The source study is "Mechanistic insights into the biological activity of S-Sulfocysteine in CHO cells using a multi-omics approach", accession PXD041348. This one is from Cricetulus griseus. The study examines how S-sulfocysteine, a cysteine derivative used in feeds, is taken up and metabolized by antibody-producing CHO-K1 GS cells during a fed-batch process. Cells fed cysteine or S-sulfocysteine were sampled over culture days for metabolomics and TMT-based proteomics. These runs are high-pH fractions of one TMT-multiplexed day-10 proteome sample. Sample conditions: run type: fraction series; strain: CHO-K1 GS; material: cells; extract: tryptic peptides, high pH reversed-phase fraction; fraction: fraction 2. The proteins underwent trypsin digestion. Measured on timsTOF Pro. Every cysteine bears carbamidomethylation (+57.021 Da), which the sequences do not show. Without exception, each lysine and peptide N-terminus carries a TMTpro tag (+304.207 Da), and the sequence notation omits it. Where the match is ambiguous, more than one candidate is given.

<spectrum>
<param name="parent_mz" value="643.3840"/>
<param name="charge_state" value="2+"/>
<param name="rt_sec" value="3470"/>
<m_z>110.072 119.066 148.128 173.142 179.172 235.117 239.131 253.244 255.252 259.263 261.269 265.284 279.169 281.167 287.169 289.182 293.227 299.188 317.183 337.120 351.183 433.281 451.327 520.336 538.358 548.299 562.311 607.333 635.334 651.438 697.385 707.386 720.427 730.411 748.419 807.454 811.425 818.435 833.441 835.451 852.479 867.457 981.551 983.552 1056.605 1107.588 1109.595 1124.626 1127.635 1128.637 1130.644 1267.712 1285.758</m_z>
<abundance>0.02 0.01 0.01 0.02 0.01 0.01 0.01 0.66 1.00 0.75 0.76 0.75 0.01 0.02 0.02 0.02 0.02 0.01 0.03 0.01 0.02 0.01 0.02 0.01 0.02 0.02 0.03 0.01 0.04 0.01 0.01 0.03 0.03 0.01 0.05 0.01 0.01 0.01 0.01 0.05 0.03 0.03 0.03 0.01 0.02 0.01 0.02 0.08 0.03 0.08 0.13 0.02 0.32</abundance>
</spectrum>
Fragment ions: 538.358 y2 +SK | 651.438 y3 +L | 548.299 b3 +GDA | 635.334 b4 +S | 748.419 b5 +L | 835.451 b6 +S | 730.411 b5-18 | 720.427 a5 | 807.454 a6 | 1285.758 p
Suggested sequence: GDASLSK
Match confidence: probable, 90%
PTMs: only the fixed ones; Monoisotopic mass: 1284.7535 Da; Explained intensity: 10%; Backbone bonds with an ion: 4 of 6; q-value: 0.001; Observed mass: 1284.753 Da